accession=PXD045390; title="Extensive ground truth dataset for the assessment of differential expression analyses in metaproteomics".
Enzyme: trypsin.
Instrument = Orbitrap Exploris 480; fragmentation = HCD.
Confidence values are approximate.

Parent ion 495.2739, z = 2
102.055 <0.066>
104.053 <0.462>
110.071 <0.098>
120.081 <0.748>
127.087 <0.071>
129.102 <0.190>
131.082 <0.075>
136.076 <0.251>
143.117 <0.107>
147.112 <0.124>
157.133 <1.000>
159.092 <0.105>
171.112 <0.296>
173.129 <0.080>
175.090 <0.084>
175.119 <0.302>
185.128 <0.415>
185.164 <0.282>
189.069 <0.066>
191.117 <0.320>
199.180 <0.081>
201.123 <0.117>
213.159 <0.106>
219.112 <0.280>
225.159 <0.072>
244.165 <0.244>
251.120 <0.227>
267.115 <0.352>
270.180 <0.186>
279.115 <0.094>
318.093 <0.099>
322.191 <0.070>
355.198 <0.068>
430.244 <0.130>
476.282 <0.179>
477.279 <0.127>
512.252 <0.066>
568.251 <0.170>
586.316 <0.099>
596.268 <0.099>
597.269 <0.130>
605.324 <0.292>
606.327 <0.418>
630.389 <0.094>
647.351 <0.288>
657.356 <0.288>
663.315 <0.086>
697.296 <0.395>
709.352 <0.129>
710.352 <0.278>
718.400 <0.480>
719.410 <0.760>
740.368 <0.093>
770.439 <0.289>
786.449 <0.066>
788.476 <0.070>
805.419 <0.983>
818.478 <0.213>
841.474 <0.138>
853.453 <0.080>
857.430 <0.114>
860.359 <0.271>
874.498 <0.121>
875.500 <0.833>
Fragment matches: [(147.112, "y1 +K"), (647.351, "y6"), (805.419, "y8 +SA"), (185.128, "b2 +AL"), (657.356, "b8"), (129.102, "y1-H2O"), (157.133, "a2"), (244.165, "a3"), (159.092, "immonium W")]
Interpretation: ALSAGLSGWK, 0.99
Modifications: none; Monoisotopic mass: 988.5342 Da; Error: -0.9 ppm; Backbone bonds with an ion: 4 of 9; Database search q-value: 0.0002; Observed mass: 988.533 Da; Order not fixed by the main ion series: A1-L2, S3-A4, G5-G8